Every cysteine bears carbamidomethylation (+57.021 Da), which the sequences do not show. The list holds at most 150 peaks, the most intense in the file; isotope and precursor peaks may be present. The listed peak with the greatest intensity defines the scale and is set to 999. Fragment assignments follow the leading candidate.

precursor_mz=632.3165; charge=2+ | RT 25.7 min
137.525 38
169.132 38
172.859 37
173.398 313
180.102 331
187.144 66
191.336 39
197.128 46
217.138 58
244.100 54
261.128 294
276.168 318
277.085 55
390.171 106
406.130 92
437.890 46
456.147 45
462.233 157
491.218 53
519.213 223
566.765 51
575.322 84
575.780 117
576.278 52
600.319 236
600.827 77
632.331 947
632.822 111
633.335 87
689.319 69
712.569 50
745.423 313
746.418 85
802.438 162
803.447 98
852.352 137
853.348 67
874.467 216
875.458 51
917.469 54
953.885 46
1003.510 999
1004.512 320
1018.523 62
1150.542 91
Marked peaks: 197.128: b2-CH4SO, 261.128: b2, 276.168: y2, 277.085: int. M[Oxidation]E, 390.171: b3, 406.130: int. M[Oxidation]EE, 462.233: y4, 491.218: a4, 519.213: b4, 566.765: y10-H2O^2+, 575.322: y5, 575.780: y10^2+, 576.278: y10^2+ M+1, 600.319: precursor-CH4SO^2+, 689.319: b6, 745.423: y7, 874.467: y8, 1003.510: y9, 1004.512: y9 M+1, 1150.542: y10
Proposed peptides:
#1 IM[Oxidation]EEIGIADTR: 0.99
Theoretical neutral mass: 1262.6177 Da | Cleavages seen: 7 of 10 | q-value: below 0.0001 | Organism: Ferrimicrobium acidiphilum | Neutral mass: 1262.618 Da | Stretches of unproven order: I5-G6, A8-D9, T10-R11

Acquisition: Taxon: Ferrimicrobium acidiphilum DSM 19497. Experimental condition: run type: fraction series; strain: DSM 19497; material: cells; fraction: basic reverse phase fraction 01. Proteins were proteolysed with trypsin. Instrument used: Orbitrap Fusion. Fragmentation used: HCD.